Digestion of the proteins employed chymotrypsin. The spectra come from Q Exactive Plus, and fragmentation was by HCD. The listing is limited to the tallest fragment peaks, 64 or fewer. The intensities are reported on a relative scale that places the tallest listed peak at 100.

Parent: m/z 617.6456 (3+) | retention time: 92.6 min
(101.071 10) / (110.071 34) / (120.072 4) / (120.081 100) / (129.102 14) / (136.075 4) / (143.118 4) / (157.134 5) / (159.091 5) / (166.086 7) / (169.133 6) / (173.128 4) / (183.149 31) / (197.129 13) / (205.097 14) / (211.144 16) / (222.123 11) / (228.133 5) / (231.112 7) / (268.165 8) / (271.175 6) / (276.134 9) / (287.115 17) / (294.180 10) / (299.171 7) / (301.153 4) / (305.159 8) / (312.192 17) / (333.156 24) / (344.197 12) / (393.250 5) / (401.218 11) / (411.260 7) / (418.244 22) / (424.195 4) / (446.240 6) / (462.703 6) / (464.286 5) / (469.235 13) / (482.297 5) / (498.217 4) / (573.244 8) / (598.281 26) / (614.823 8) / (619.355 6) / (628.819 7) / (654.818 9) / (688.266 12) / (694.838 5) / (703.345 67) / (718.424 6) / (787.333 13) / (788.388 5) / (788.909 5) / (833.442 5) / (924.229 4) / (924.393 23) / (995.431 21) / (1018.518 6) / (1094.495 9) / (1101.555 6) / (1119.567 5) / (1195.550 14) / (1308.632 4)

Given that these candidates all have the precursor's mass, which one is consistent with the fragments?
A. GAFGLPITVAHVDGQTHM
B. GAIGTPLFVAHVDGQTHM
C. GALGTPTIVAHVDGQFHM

A, namely GAFGLPITVAHVDGQTHM.

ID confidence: 0.99
Fragment annotation:
101.071  a2
110.071  Imm-H
120.081  Imm-F
183.149  int(LP-CO)
205.097  int(FG)
211.144  int(LP)
268.165  int(GLP)
276.134  b3
287.115  y2
294.180  int(PIT-H2O)
305.159  a4
312.192  int(PIT)
333.156  b4
411.260  int(PITV)
418.244  a5
424.195  int(GQTH)
446.240  b5
462.703  y8^2
482.297  int(PITVA)
498.217  y9^2
573.244  y5
598.281  y11^2
619.355  int(PITVAH)
654.818  y12^2
688.266  y6
694.838  y13-NH3^2
703.345  y13^2
787.333  y7
788.388  y15^2
924.393  y8
995.431  y9
1094.495  y10
1195.550  y11
1308.632  y12